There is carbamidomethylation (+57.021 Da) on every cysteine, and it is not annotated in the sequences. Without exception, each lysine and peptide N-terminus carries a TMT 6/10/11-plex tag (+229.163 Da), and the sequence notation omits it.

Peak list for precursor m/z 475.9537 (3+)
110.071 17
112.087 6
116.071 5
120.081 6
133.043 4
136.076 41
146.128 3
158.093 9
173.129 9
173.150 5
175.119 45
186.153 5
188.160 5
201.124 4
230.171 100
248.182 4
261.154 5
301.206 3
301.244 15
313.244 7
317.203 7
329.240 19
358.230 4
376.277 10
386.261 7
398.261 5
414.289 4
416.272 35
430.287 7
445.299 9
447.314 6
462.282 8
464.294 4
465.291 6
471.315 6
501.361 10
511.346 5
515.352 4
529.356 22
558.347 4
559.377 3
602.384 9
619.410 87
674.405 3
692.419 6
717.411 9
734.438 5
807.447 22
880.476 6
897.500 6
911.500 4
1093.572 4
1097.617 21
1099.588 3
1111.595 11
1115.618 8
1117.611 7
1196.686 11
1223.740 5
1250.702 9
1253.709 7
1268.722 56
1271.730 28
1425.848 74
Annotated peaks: 175.12 = y1, 619.41 = y3, 734.44 = y4, 897.50 = y5, 1097.62 = y7, 329.24 = b1, 416.27 = b2, 529.36 = b3, 692.42 = b4, 807.45 = b5, 158.09 = y1-NH3, 515.35 = y2-NH3, 602.38 = y3-NH3, 301.21 = y3-H2O++, 717.41 = y4-NH3, 880.48 = y5-NH3, 398.26 = b2-H2O, 511.35 = b3-H2O, 674.41 = b4-H2O, 301.24 = a1, 501.36 = a3, 1425.85 = p, 173.13 = int(SI-CO), 201.12 = int(SI), 445.30 = int(SK), 112.09 = imm R-NH3, 136.08 = imm Y, 230.17 = cleaved tag
Possible identities:
#1 VSIYDSKR 99%
Error: -0.0 ppm
Share of listed intensity explained: 67%
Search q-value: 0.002
Species: Homo sapiens
Precursor neutral mass: 1424.839 Da
Residues whose order the peaks leave open: S6-K7

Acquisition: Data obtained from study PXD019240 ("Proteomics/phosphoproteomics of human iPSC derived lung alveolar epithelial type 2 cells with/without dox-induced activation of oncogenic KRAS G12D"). Source organism: Homo sapiens. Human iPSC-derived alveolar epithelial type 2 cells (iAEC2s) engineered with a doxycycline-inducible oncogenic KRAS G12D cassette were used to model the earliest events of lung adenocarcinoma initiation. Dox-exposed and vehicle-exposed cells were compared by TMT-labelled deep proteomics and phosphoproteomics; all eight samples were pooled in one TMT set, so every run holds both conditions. Conditions of this sample: strain: iPSC line with NKX2-1 GFP and SFTPC tdTomato reporters; material: iPSC-derived alveolar epithelial type 2 cells; genotype: doxycycline-inducible KRAS G12D in AAVS1; extract: whole proteome; tmt mix: doxycycline vs vehicle. The peptides result from digestion with trypsin. Source instrument: Q Exactive HF-X. The software merged each recognised isotope cluster into one peak at charge 1.